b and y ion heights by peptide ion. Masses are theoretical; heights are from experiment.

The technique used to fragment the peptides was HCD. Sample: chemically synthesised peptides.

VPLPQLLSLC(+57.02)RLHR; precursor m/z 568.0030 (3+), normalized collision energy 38
175.119 19 [y1], 197.128 18 [b2], 310.213 2 [b3], 312.178 2 [y2], 425.262 2 [y3]
471.259 2 [y7++], 527.801 7 [y8++], 584.343 17 [y9++], 639.374 1 [b11++], 648.372 17 [y10++]
696.898 100 [y11++], 753.440 16 [y12++], 801.967 11 [y13++], 941.510 1 [y7]

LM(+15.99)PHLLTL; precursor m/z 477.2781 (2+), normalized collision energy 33
132.102 61 [y1], 233.150 100 [y2], 248.123 7 [b4++], 261.127 34 [b2], 304.665 20 [b5++]
358.180 1 [b3], 361.207 8 [b6++], 411.731 3 [b7++], 459.318 3 [y4], 495.238 87 [b4]
596.377 16 [y5], 608.323 73 [b5], 693.429 53 [y6], 721.407 27 [b6], 822.454 8 [b7]

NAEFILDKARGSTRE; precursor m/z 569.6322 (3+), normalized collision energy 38
148.060 1 [y1], 186.087 40 [b2], 315.130 24 [b3], 353.186 1 [y6++], 388.704 3 [y7++]
405.209 1 [y3], 452.752 81 [y8++], 462.198 3 [b4], 492.241 1 [y4], 510.265 20 [y9++]
549.263 8 [y5], 566.807 62 [y10++], 623.349 60 [y11++], 688.366 14 [b6], 696.883 100 [y12++]
702.367 3 [b13++], 761.405 54 [y13++], 796.923 10 [y14++]

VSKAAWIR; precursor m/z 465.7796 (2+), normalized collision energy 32
175.119 10 [y1], 187.108 6 [b2], 288.203 3 [y2], 315.203 2 [b3], 372.729 24 [y6++]
386.240 5 [b4], 416.245 31 [y7++], 474.282 11 [y3], 545.319 38 [y4], 616.357 100 [y5]
744.452 24 [y6], 831.484 23 [y7]

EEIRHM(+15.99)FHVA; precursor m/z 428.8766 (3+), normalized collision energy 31
189.123 100 [y2], 259.092 28 [b2], 326.182 32 [y3], 406.690 36 [b6++], 457.227 64 [y7++]
473.251 16 [y4], 480.224 8 [b7++], 513.769 40 [y8++], 528.278 16 [b4], 548.753 36 [b8++]
578.290 28 [y9++], 598.287 16 [b9++], 665.337 28 [b5], 757.345 12 [y6], 812.372 12 [b6]
913.446 64 [y7], 959.440 32 [b7]

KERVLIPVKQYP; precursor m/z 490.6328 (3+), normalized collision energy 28
116.071 100 [y1], 257.161 2 [b4++], 279.134 21 [y2], 313.703 28 [b5++], 366.208 81 [y6++]
370.245 94 [b6++], 407.193 4 [y3], 414.246 2 [b3], 418.771 9 [b7++], 422.750 3 [y7++]
468.305 9 [b8++], 513.314 3 [b4], 532.353 12 [b9++], 535.287 11 [y4], 596.382 35 [b10++]
626.398 30 [b5], 634.356 7 [y5], 671.398 4 [y11++], 677.914 57 [b11++], 731.409 60 [y6]
739.482 57 [b6], 935.604 7 [b8], 1063.699 3 [b9]

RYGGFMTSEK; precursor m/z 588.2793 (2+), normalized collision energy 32
147.113 100 [y1], 276.155 31 [y2], 320.172 3 [b2], 356.665 3 [b6++], 363.187 44 [y3]
407.189 10 [b7++], 434.215 5 [b4], 464.235 24 [y4], 581.283 57 [b5], 595.276 7 [y5]
712.324 55 [b6], 799.365 2 [y7], 813.371 41 [b7], 856.387 12 [y8], 900.403 48 [b8]
1029.446 75 [b9]

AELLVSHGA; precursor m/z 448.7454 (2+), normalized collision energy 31
147.076 1 [y2], 201.087 100 [b2], 284.135 56 [y3], 292.164 2 [y6++], 314.171 27 [b3]
348.706 1 [y7++], 371.167 58 [y4], 427.255 3 [b4], 470.236 64 [y5], 583.320 52 [y6]
696.404 38 [y7], 807.436 3 [b8], 825.446 2 [y8]

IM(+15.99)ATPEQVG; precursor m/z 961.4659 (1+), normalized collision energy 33
175.108 3 [y2], 261.127 38 [b2], 303.166 24 [y3], 332.164 35 [b3], 432.209 4 [y4]
433.212 40 [b4], 529.262 100 [y5], 630.309 10 [y6], 659.307 6 [b6], 787.365 7 [b7]
886.434 4 [b8]

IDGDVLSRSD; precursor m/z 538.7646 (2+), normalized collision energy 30
134.045 11 [y1], 221.077 4 [y2], 229.118 46 [b2], 286.140 9 [b3], 377.178 7 [y3]
401.167 23 [b4], 464.210 46 [y4], 482.223 12 [y9++], 500.235 10 [b5], 577.294 77 [y5]
676.362 37 [y6], 791.389 12 [y7], 848.411 100 [y8], 963.438 87 [y9]

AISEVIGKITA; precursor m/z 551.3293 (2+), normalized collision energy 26
185.128 55 [b2], 191.103 49 [y2], 272.160 15 [b3], 304.187 6 [y3], 351.231 4 [y7++]
399.740 6 [b8++], 401.203 22 [b4], 432.282 8 [y4], 459.269 7 [y9++], 489.303 75 [y5]
500.271 40 [b5], 506.806 16 [b10++], 515.811 2 [y10++], 602.387 83 [y6], 613.356 14 [b6]
670.377 5 [b7], 701.456 47 [y7], 798.472 16 [b8], 830.498 17 [y8], 911.556 48 [b9]
917.530 100 [y9], 1012.604 5 [b10]

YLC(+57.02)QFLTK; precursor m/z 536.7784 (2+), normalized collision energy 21
147.113 5 [y1], 248.160 10 [y2], 277.155 40 [b2], 361.245 3 [y3], 398.705 12 [y6++]
437.185 8 [b3], 455.247 8 [y7++], 508.313 5 [y4], 565.244 2 [b4], 636.372 12 [y5]
712.312 2 [b5], 796.402 100 [y6], 825.396 4 [b6], 909.486 10 [y7], 926.444 2 [b7]

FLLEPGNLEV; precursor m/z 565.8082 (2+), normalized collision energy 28
118.086 47 [y1], 261.160 91 [b2], 374.244 32 [b3], 503.286 47 [b4], 628.330 100 [y6]
771.404 79 [b7], 884.488 45 [b8], 1013.530 21 [b9]